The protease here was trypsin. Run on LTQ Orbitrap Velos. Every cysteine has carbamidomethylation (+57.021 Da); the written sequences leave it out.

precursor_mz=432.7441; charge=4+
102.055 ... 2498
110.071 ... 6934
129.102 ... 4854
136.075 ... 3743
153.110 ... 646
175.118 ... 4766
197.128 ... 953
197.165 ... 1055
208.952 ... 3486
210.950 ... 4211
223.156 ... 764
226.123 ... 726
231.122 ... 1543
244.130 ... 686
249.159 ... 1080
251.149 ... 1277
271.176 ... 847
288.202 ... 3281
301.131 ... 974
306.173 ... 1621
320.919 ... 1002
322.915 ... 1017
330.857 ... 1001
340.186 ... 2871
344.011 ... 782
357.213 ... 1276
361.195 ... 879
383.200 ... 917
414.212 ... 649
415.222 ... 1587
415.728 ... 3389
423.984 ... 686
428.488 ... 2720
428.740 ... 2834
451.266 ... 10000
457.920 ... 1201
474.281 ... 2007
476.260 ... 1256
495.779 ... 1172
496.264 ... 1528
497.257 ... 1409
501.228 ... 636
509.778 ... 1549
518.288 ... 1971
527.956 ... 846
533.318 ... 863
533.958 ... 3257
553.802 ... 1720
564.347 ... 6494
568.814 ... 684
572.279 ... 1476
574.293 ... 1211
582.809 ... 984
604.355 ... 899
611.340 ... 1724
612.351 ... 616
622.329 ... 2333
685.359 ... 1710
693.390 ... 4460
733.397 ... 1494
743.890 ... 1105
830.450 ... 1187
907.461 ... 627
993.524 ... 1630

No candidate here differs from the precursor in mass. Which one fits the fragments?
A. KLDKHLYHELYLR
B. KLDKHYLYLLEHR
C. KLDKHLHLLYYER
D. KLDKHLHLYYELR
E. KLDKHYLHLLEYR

Answer: A
Matched b and y ion counts: 18 for A, 11 for B, 12 for C, 13 for D and 13 for E.

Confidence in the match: almost certain, 99%
Annotated peaks:
175.118	y1
288.202	y2
451.266	y3
564.347	y4
693.390	y5
830.450	y6
415.728	y6++
497.257	y7++
553.802	y8++
622.329	y9++
415.222	y9+++
457.920	y10+++
743.890	y11++
496.264	y11+++
533.958	y12+++
357.213	b3
518.288	b8++
582.809	b9++
271.176	y2-NH3
340.186	b3-NH3
604.355	b5-H2O
509.778	b8-NH3++
574.293	b9-NH3++
428.488	parent-NH3++++
223.156	int(HL-CO)
244.130	int(DK)
251.149	int(HL)
301.131	int(YH)
414.212	int(HLY)
102.055	imm(E)
110.071	imm(H)
136.075	imm(Y)
428.740	parent-NH3++++ 13C